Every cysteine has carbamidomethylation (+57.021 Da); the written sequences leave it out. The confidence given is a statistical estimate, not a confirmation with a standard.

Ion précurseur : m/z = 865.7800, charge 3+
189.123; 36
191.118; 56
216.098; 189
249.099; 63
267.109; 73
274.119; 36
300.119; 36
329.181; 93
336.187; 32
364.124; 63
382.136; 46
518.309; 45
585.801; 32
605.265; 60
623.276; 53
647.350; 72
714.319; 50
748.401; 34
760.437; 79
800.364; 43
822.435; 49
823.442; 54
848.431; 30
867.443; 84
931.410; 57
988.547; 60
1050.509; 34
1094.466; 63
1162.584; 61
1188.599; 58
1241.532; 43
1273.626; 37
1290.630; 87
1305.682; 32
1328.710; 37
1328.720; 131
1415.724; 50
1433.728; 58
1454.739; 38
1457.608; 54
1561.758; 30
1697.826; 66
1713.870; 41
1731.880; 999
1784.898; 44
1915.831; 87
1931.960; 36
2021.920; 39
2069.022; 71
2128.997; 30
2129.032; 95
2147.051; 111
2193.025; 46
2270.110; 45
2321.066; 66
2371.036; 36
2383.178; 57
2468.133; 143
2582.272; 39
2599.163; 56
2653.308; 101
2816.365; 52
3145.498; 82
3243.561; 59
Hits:
1. EHDLQKPGTVTVQINAYHDLFGI, probability 0.90
Theoretical neutral mass: 2594.3129 Da | Mass error: +2.0 ppm | Intensity explained: 47% | Bonds covered: 10 of 22 | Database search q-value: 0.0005 | Source protein: Calpain-6 (NEMVEDRAFT_v1g191580, A7SN59) | Stretches of unproven order: E1-H2, L4-Q5, K6-P7, G8-V12, I14-A16, Y17-D19, G22-I23
Fragment matches:
y2+	189.123
b2-H2O+	249.099
b2+	267.109
TVQ internal	329.181
y3+	336.187
b3-H2O+	364.124
b3+	382.136
b5-H2O+	605.265
b5+	623.276
b15-NH3++	822.435
b7+	848.431
y10+	1162.584
b11-H2O+	1188.599
y11-NH3+	1273.626
y11+	1290.630
b12+	1305.682
b13-H2O+	1415.724
b13+	1433.728
b16-H2O+	1713.870
b16+	1731.880
b19-H2O+	2129.032
b19+	2147.051

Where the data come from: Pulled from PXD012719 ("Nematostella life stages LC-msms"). Biological source: Nematostella vectensis. Digest: trypsin. Data were collected on Q Exactive. The software merged each recognised isotope cluster into one peak at charge 1.